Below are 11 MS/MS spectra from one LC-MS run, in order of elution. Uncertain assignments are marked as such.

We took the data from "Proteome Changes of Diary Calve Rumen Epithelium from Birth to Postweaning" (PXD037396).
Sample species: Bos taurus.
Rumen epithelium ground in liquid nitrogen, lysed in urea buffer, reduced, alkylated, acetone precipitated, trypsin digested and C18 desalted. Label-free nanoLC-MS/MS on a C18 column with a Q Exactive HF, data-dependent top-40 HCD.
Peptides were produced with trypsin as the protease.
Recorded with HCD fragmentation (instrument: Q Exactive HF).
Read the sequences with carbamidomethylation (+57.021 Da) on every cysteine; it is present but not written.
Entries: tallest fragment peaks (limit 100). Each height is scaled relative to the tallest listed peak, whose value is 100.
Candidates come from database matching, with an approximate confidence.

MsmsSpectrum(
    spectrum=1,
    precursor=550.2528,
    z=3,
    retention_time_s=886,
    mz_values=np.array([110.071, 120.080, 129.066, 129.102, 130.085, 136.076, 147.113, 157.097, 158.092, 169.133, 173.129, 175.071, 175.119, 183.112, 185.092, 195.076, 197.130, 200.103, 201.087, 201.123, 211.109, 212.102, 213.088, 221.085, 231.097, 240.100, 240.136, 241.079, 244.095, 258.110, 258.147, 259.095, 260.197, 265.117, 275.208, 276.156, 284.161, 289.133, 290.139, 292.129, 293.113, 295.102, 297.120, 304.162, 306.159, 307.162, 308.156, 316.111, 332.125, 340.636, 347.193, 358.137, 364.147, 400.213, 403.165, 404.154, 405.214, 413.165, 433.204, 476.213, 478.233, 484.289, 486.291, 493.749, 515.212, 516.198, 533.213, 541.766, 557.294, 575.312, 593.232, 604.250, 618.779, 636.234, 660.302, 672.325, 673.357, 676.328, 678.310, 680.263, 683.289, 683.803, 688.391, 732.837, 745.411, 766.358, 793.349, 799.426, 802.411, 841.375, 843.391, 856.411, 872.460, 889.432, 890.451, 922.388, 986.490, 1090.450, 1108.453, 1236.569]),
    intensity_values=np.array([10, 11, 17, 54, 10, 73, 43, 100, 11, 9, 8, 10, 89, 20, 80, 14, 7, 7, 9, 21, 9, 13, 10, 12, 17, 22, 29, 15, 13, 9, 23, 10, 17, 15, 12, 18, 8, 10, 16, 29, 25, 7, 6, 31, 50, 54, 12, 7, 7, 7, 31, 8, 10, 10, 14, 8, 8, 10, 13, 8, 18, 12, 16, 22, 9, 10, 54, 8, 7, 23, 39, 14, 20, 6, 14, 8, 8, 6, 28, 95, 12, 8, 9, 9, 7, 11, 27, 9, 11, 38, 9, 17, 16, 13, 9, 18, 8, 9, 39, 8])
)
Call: [+26.0157]-SAVEKGEELSCEER
Assignment confidence: high
Mass error: -2.7 ppm
Observed mass: 1647.737 Da
What each peak is: 157.097 -> a2 | 158.092 -> y1-NH3 | 175.119 -> y1 | 185.092 -> b2 | 284.161 -> b3 | 297.120 -> y4²⁺ | 304.162 -> y2 | 316.111 -> internal GEE | 332.125 -> y5-NH3²⁺ | 340.636 -> y5²⁺ | 433.204 -> y3 | 593.232 -> y4 | 618.779 -> y10²⁺ | 680.263 -> y5 | 683.289 -> y11²⁺ | 732.837 -> y12²⁺ | 793.349 -> y6 | 856.411 -> b8 | 922.388 -> y7 | 1090.450 -> y9-H2O | 1108.453 -> y9 | 1236.569 -> y10

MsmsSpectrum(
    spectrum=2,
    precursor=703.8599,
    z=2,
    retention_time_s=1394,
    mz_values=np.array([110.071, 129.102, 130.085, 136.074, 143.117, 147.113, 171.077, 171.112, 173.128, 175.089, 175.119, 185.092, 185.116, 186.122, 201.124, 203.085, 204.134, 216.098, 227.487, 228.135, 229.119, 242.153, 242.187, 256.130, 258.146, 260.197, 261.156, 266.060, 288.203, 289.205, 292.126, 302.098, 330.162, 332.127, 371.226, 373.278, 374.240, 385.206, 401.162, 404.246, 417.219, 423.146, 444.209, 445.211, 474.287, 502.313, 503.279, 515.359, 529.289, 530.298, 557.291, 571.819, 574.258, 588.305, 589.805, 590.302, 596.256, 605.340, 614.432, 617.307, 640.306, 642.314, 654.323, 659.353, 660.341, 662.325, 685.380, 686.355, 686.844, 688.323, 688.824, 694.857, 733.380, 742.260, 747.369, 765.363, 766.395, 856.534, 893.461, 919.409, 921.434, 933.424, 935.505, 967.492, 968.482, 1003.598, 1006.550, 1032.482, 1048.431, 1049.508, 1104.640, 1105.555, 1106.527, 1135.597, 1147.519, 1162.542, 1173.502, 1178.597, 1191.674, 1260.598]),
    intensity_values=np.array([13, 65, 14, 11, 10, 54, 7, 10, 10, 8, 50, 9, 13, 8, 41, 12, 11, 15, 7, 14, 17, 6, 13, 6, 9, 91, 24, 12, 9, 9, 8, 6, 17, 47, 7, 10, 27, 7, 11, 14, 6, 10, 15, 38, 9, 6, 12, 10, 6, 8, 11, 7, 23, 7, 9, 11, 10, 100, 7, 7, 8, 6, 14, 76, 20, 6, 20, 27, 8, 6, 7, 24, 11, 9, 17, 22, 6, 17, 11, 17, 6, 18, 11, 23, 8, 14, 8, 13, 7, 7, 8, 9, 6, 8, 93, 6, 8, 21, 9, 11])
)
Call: VEGDLKGPDVDIK and a sodium ion in place of a proton (+21.982 Da), position not fixed by the fragments
Assignment confidence: high
Observed mass: 1405.705 Da
What each peak is: 129.102 -> y1-H2O | 130.085 -> y1-NH3 | 147.113 -> y1 | 201.124 -> a2 | 229.119 -> b2 | 242.187 -> y2-H2O | 258.146 -> a3 | 260.197 -> y2 | 302.098 -> internal EGD | 401.162 -> b4 | 474.287 -> y4 | 574.258 -> b11²⁺ | 589.805 -> y11²⁺ | 590.302 -> y11²⁺ M+1 | 654.323 -> y12²⁺ | 694.857 -> parent-H2O²⁺ | 747.369 -> y7-H2O | 765.363 -> y7 | 893.461 -> y8 | 933.424 -> b9 | 1006.550 -> y9 | 1032.482 -> b10 | 1147.519 -> b11 | 1178.597 -> y11 | 1260.598 -> b12

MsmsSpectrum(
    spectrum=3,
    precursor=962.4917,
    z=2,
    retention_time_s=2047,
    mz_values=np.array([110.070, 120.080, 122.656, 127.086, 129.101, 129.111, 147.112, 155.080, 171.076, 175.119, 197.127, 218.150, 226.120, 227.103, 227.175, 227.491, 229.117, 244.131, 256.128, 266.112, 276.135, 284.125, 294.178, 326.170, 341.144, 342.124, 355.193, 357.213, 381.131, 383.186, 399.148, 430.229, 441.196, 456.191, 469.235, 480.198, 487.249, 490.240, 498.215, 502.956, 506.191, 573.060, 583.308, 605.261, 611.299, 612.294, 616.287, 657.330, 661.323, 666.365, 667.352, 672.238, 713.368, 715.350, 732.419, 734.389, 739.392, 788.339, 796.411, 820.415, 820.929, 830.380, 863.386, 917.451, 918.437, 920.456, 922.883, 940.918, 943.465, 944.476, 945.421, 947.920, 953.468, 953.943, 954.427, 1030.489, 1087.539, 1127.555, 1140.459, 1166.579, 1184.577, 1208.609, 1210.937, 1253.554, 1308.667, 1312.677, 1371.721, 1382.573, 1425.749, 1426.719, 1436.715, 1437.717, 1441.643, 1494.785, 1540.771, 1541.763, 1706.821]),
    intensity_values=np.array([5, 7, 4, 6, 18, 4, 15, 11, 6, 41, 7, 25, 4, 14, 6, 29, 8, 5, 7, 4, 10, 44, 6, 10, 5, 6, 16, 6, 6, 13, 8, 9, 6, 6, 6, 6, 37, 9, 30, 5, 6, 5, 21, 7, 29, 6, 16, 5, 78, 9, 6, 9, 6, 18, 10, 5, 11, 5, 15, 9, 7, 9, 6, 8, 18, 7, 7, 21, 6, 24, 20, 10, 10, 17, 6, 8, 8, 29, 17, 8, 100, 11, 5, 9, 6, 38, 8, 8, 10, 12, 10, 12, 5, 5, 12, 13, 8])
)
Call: GPEVDLKGPSLDVEGPDAK as its M+1 isotope
Assignment confidence: very high
Observed mass: 1922.969 Da (M+1 peak)
What each peak is: 127.086 -> a2 | 129.101 -> y1-H2O | 147.112 -> y1 | 155.080 -> b2 | 218.150 -> y2 | 227.103 -> internal PE | 229.117 -> internal EV | 256.128 -> a3 | 266.112 -> b3-H2O | 284.125 -> b3 | 326.170 -> internal PEV | 341.144 -> internal GPDA | 355.193 -> a4 | 357.213 -> internal DLK | 383.186 -> b4 | 399.148 -> internal EGPD | 430.229 -> y4 | 441.196 -> internal PEVD | 469.235 -> y5-H2O | 480.198 -> b5-H2O | 487.249 -> y5 | 498.215 -> b5 | 583.308 -> a6 | 611.299 -> b6 | 616.287 -> y6 | 713.368 -> y14²⁺ | 715.350 -> y7 | 739.392 -> b7 | 796.411 -> b8 | 820.415 -> y16²⁺ | 830.380 -> y8 | 943.465 -> y9 | 944.476 -> y9 M+1 | 953.468 -> parent-NH3²⁺ | 1030.489 -> y10 | 1127.555 -> y11 | 1166.579 -> y12-H2O | 1184.577 -> y12 | 1208.609 -> b12 | 1312.677 -> y13 | 1425.749 -> y14 | 1436.715 -> b14 | 1437.717 -> b14 M+1 | 1540.771 -> y15 | 1541.763 -> y15 M+1

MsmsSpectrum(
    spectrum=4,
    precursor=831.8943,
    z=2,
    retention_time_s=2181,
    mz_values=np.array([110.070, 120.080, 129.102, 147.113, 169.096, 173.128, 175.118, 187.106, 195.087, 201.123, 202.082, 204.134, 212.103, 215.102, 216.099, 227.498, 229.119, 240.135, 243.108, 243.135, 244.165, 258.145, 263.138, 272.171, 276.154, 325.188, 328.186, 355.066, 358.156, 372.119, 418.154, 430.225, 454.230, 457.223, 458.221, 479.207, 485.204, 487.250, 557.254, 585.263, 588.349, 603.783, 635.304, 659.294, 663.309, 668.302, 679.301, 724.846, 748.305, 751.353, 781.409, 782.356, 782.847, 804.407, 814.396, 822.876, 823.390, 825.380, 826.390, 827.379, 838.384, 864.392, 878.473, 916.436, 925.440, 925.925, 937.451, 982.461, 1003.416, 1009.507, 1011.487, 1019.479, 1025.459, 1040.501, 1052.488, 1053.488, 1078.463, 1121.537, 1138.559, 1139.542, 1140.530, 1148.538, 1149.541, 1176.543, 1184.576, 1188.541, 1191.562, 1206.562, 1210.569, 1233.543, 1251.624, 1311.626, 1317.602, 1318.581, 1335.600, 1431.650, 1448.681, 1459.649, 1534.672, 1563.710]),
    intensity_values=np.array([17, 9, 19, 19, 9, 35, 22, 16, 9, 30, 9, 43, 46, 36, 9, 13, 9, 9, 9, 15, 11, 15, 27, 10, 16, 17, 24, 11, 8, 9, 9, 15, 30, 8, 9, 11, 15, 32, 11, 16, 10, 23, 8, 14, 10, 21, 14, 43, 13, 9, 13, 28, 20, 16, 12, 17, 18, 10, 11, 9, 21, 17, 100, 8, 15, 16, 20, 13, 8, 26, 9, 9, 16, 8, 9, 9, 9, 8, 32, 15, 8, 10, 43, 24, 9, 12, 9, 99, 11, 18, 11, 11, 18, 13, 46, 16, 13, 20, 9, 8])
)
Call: VDIEGPDVSLEGPEGK, carrying a sodium ion in place of a proton (+21.982 Da) at an undetermined site
Assignment confidence: high
Observed mass: 1661.774 Da
What each peak is: 129.102 -> y1-H2O | 147.113 -> y1 | 173.128 -> internal SL-CO | 187.106 -> a2 | 201.123 -> internal SL | 204.134 -> y2 | 215.102 -> b2 | 229.119 -> internal DI | 243.135 -> internal IE | 328.186 -> b3 | 430.225 -> y4 | 457.223 -> b4 | 487.250 -> y5 | 603.783 -> y12²⁺ | 659.294 -> y13-H2O²⁺ | 668.302 -> y13²⁺ | 724.846 -> y14²⁺ | 751.353 -> y7 | 782.356 -> y15²⁺ | 822.876 -> parent-H2O²⁺ | 823.390 -> parent-NH3²⁺ | 838.384 -> y8 | 937.451 -> y9 | 1052.488 -> y10 | 1053.488 -> y10 M+1 | 1148.538 -> a11 | 1149.541 -> y11 | 1176.543 -> b11 | 1188.541 -> y12-H2O | 1206.562 -> y12 | 1233.543 -> b12 | 1317.602 -> y13-H2O | 1318.581 -> y13-NH3 | 1335.600 -> y13 | 1431.650 -> y14-NH3 | 1448.681 -> y14 | 1459.649 -> b14 | 1563.710 -> y15

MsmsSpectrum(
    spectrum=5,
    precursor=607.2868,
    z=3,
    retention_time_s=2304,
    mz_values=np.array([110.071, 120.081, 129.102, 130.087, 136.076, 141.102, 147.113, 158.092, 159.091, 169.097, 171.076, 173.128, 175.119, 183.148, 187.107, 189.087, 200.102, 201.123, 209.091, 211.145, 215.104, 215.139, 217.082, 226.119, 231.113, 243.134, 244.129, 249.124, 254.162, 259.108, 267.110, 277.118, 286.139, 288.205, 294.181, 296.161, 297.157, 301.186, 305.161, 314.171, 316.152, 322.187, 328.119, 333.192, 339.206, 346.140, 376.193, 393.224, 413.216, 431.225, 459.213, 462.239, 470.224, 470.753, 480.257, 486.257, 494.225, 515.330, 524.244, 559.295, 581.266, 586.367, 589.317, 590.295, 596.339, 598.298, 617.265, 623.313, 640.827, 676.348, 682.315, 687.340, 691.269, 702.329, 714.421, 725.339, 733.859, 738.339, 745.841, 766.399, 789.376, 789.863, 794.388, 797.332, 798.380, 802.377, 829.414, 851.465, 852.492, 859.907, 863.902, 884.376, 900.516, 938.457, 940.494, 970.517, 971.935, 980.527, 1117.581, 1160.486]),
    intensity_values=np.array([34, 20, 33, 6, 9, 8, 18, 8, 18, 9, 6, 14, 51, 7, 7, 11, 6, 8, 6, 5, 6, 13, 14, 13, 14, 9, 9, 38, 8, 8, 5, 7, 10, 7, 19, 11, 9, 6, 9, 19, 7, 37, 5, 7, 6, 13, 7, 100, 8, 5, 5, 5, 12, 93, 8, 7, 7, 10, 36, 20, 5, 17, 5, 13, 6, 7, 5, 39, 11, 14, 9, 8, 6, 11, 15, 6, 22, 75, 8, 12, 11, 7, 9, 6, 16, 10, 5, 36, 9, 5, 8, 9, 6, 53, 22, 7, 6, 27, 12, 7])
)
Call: TDLEKDIVSDTSGDFR with a sodium ion in place of a proton (+21.982 Da); the site is not settled
Assignment confidence: low
Observed mass: 1818.839 Da
What each peak is: 120.081 -> imm(F) | 158.092 -> y1-NH3 | 175.119 -> y1 | 189.087 -> a2 | 217.082 -> b2 | 305.161 -> y2-NH3 | 322.187 -> y2 | 459.213 -> b4 | 581.266 -> y5 | 617.265 -> y11²⁺ | 682.315 -> y6 | 745.841 -> y13²⁺ | 797.332 -> y7 | 802.377 -> y14²⁺ | 859.907 -> y15²⁺ | 884.376 -> y8

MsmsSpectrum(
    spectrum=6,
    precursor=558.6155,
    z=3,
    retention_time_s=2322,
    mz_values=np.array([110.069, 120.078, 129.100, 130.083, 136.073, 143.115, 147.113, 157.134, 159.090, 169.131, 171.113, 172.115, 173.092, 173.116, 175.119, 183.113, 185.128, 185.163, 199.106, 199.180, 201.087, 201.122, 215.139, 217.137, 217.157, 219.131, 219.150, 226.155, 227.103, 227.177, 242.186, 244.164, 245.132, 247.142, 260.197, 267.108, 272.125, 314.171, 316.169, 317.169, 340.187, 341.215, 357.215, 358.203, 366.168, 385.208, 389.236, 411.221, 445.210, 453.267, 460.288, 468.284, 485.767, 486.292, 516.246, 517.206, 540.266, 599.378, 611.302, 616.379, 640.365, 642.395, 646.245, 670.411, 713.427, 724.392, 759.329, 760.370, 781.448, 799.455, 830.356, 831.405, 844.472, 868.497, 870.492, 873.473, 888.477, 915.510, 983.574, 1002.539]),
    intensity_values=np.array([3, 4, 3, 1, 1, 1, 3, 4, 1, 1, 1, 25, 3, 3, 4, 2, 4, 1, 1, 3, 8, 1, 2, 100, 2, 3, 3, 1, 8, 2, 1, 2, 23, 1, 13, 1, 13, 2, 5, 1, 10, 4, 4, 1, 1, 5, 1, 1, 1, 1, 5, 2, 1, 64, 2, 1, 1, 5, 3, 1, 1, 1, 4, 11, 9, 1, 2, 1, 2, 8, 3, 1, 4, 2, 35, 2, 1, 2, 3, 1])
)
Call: YSHEEIAMAT[-18.0106]VTALR
Assignment confidence: low
Observed mass: 1672.825 Da
What each peak is: 110.069 -> imm(H) | 136.073 -> imm(Y) | 175.119 -> y1 | 357.215 -> y7²⁺ | 460.288 -> y4 | 517.206 -> b4 | 642.395 -> y6 | 646.245 -> b5 | 713.427 -> y7 | 759.329 -> b6 | 830.356 -> b7 | 844.472 -> y8 | 915.510 -> y9

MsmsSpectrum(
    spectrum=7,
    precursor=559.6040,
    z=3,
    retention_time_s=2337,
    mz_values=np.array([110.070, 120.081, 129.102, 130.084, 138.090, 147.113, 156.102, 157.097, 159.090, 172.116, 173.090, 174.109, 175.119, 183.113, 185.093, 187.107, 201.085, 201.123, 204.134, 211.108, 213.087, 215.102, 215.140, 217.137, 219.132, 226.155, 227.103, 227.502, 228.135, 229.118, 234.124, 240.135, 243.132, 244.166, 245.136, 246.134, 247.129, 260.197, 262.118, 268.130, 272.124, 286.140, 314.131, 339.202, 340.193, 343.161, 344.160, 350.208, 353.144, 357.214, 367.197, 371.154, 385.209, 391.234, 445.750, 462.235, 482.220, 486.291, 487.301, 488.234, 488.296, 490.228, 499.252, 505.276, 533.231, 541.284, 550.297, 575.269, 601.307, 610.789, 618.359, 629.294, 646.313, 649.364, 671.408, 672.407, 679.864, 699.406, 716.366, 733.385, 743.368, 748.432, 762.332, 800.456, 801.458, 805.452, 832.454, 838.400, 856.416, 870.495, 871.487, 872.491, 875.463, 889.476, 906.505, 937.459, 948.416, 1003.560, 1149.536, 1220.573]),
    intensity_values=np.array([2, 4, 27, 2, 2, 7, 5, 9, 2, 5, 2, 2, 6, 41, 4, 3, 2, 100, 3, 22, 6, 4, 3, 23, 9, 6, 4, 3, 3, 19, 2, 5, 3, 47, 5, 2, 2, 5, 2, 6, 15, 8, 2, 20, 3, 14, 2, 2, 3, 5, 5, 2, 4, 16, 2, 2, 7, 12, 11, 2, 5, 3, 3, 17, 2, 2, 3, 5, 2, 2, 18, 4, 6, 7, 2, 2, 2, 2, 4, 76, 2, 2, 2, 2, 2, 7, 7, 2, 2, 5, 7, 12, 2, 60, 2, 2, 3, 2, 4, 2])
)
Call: VDIEAPDVSLEGPEGK and a sodium ion in place of a proton (+21.982 Da), position not fixed by the fragments
Assignment confidence: very low
Observed mass: 1675.790 Da
What each peak is: 129.102 -> y1-H2O | 130.084 -> y1-NH3 | 147.113 -> y1 | 187.107 -> a2 | 204.134 -> y2 | 215.102 -> b2 | 488.234 -> y14³⁺ | 575.269 -> y11²⁺ | 610.789 -> y12²⁺ | 762.332 -> b7 | 948.416 -> b9 | 1149.536 -> y11 | 1220.573 -> y12

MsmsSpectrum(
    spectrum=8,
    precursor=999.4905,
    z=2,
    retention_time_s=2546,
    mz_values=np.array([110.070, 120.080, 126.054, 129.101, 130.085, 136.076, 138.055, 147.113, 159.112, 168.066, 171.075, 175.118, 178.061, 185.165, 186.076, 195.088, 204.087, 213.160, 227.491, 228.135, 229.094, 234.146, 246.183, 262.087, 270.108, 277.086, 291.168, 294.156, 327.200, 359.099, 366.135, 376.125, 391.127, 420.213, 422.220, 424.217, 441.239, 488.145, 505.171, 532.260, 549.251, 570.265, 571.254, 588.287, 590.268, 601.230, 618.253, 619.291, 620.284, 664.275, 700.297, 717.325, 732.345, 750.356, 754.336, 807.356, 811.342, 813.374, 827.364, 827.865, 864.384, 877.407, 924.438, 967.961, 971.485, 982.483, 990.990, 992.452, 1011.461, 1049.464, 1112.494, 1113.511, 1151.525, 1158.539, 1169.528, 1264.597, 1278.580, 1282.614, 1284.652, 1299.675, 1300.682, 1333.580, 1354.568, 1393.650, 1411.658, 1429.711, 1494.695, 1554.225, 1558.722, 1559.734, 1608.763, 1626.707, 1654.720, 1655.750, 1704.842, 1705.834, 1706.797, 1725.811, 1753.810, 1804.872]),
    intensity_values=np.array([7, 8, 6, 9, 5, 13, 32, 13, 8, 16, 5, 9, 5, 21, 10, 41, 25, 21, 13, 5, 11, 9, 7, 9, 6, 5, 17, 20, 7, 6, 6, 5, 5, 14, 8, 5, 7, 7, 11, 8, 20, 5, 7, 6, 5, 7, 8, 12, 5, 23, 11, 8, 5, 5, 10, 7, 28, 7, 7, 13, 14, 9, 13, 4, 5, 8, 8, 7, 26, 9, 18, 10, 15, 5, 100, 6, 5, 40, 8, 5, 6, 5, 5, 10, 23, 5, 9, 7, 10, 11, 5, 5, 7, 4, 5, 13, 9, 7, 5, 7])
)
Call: GHVFEETQVAGTPMFVVK and a sodium ion in place of a proton (+21.982 Da), position not fixed by the fragments
Assignment confidence: low
Observed mass: 1996.966 Da
What each peak is: 110.070 -> imm(H) | 120.080 -> imm(F) | 129.101 -> y1-H2O | 130.085 -> y1-NH3 | 147.113 -> y1 | 195.088 -> b2 | 246.183 -> y2 | 294.156 -> b3 | 570.265 -> b5 | 827.364 -> b15²⁺ | 827.865 -> b15²⁺ M+1 | 990.990 -> parent-NH3²⁺ | 1049.464 -> b9 | 1278.580 -> b12 | 1704.842 -> y15

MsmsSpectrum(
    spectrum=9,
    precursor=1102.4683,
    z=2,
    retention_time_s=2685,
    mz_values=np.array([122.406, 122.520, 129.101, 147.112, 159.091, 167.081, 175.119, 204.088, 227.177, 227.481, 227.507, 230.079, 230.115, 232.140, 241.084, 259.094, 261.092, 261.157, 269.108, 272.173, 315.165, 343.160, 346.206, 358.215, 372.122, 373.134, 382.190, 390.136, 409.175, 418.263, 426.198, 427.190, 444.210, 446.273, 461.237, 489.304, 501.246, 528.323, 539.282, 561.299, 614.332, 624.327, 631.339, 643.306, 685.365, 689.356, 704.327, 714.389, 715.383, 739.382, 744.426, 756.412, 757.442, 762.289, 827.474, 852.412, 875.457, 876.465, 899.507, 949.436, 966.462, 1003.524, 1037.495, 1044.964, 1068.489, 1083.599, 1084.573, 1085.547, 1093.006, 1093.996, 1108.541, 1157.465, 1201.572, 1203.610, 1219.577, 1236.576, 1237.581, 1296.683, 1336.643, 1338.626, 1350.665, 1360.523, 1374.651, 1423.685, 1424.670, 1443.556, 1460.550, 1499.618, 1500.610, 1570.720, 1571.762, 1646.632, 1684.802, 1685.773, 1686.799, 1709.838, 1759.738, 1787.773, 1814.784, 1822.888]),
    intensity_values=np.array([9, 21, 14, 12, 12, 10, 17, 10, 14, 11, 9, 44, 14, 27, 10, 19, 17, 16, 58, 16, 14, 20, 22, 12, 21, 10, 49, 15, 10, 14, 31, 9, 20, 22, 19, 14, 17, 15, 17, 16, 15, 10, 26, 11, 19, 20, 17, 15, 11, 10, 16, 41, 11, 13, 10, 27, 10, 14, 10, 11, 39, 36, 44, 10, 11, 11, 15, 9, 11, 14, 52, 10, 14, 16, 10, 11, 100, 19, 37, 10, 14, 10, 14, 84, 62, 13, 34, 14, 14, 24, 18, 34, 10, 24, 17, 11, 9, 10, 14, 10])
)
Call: no reliable match
Observed mass: 2202.922 Da

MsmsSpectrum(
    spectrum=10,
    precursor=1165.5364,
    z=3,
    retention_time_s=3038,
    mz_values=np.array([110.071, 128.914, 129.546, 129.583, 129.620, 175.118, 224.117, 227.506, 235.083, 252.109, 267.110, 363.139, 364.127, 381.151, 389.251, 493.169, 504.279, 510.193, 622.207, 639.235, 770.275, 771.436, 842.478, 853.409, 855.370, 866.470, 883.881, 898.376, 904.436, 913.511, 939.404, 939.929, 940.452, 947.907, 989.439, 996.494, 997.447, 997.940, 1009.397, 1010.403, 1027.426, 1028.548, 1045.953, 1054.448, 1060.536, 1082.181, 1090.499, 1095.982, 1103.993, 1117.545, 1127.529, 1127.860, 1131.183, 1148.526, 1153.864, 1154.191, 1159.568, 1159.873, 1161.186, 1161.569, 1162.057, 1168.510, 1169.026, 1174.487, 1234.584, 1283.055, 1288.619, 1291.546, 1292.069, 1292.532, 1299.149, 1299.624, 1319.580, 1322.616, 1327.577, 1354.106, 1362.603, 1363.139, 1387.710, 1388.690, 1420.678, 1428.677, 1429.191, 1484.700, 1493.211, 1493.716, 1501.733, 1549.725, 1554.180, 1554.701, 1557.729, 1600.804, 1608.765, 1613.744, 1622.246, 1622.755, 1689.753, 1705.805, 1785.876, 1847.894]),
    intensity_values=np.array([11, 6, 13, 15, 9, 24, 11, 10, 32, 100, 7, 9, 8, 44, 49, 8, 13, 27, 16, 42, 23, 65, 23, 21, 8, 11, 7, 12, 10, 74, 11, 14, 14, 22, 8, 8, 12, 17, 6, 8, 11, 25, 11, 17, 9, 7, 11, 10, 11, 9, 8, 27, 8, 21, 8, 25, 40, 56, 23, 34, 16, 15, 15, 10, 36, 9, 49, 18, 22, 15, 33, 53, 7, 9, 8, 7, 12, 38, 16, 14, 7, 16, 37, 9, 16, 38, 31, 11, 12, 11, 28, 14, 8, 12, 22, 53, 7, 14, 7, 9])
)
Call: unidentified
Observed mass: 3493.587 Da

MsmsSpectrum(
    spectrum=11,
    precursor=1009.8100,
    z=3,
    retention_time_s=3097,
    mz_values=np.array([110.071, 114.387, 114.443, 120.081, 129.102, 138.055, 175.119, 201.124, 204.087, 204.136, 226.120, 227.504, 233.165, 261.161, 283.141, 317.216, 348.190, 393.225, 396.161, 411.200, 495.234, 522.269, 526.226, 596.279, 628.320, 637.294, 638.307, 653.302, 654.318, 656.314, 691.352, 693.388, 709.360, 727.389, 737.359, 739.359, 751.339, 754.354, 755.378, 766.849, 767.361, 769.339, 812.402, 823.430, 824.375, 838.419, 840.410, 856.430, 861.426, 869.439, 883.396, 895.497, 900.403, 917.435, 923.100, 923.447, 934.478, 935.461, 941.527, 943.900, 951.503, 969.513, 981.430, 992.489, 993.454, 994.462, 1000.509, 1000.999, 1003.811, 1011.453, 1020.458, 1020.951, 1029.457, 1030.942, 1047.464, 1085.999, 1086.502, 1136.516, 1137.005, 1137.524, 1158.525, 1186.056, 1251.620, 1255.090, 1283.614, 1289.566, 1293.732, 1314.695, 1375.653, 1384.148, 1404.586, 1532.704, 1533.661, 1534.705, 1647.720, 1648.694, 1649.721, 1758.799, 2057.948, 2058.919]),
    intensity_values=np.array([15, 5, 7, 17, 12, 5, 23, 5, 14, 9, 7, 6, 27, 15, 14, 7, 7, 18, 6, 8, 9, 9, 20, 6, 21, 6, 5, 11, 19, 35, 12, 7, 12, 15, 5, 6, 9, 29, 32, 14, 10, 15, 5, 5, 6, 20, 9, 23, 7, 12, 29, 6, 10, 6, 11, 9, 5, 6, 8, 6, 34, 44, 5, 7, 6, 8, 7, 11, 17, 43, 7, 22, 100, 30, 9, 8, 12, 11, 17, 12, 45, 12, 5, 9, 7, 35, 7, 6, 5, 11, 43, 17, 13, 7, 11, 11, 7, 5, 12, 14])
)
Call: FLSNGHVTIPGQQDKDMFQETMEAFR as its M+1 isotope
Assignment confidence: high
Observed mass: 3026.408 Da (M+1 peak)
What each peak is: 110.071 -> imm(H) | 120.081 -> imm(F) | 175.119 -> y1 | 201.124 -> internal LS | 233.165 -> a2 | 261.161 -> b2 | 283.141 -> internal PGQ | 348.190 -> b3 | 393.225 -> y3 | 396.161 -> internal SNGH | 411.200 -> internal PGQQ | 522.269 -> y4 | 526.226 -> internal PGQQD | 628.320 -> a6 | 638.307 -> b6-H2O | 653.302 -> y5 | 654.318 -> internal PGQQDK | 656.314 -> b6 | 727.389 -> a7 | 739.359 -> b14-NH3²⁺ | 754.354 -> y6 | 755.378 -> b7 | 766.849 -> y12²⁺ | 838.419 -> b8-H2O | 856.430 -> b8 | 869.439 -> b16²⁺ | 883.396 -> y7 | 943.900 -> y15-NH3²⁺ | 951.503 -> b9-H2O | 969.513 -> b9 | 993.454 -> y8-H2O | 994.462 -> y8-H2O M+1 | 1003.811 -> parent-NH3³⁺ | 1011.453 -> y8 | 1020.458 -> y17-H2O²⁺ | 1020.951 -> y17-NH3²⁺ | 1029.457 -> y17²⁺ | 1085.999 -> y18²⁺ | 1086.502 -> y18²⁺ M+1 | 1136.516 -> y19²⁺ | 1158.525 -> y9 | 1186.056 -> y20²⁺ | 1289.566 -> y10 | 1404.586 -> y11 | 1532.704 -> y12 | 1647.720 -> y13